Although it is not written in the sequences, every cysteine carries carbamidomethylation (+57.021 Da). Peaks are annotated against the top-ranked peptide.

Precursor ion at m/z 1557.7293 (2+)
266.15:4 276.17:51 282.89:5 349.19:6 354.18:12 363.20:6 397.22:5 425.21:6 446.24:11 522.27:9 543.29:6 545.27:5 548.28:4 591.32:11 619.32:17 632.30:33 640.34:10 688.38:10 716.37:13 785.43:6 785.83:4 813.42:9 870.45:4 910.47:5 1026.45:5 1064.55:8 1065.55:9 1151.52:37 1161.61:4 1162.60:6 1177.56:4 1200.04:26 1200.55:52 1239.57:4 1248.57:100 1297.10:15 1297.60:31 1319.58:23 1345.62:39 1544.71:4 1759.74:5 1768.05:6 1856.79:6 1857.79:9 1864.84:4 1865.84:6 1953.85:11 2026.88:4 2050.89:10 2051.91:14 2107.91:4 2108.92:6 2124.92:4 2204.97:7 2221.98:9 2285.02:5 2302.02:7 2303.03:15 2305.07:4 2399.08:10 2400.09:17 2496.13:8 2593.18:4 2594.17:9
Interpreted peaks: y2+ = 276.17, y5+ = 545.27, y6+ = 632.30, y15+ = 1319.58, y19+ = 1759.74, y20+ = 1856.79, y21+ = 1953.85, y22+ = 2050.89, y23+ = 2107.91, y24+ = 2204.97, y25+ = 2302.02, y25++ = 1151.52, y26+ = 2399.08, y26++ = 1200.04, y27+ = 2496.13, y27++ = 1248.57, y28+ = 2593.18, y28++ = 1297.10, y29++ = 1345.62, b5+ = 354.18, b6+ = 425.21, b7+ = 522.27, b8+ = 619.32, b9+ = 716.37, b10+ = 813.42, b11+ = 910.47, b13+ = 1064.55, b14+ = 1161.61, y25-NH3+ = 2285.02, y27-H2O++ = 1239.57, a6+ = 397.22, a8+ = 591.32, a9+ = 688.38, a10+ = 785.43, int(APP) = 266.15, int(PPPG) = 349.19, int(APPP) = 363.20, int(PPPPG) = 446.24, int(PPPPPG) = 543.29, b13+ isotope = 1065.55, b14+ isotope = 1162.60, y26++ isotope = 1200.55, y28++ isotope = 1297.60, y20+ isotope = 1857.79, y23+ isotope = 2108.92, y25+ isotope = 2303.03, y26+ isotope = 2400.09, y28+ isotope = 2594.17
Interpretation: APAGGAPPPPPPGPPPPPMDLGGSSGGGDSGPDTR
Confidence in the match: 90%
Modifications: none | Theoretical neutral mass: 3113.4513 Da | Precursor error: -2.3 ppm | Share of listed intensity explained: 89% | Bond coverage: 16 of 34 | Protein: Adenylyl cyclase-associated protein (CAP1, A0A671U7N5)

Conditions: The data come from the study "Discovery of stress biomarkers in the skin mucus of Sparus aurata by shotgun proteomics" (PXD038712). The sample analysed here came from Sparus aurata. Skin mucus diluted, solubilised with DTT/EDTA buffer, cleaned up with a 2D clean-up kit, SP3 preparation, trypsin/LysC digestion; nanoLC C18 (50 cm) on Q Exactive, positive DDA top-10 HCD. The sample: material: skin mucus; treatment: hypoxia. Enzyme: trypsin. Instrument = Q Exactive.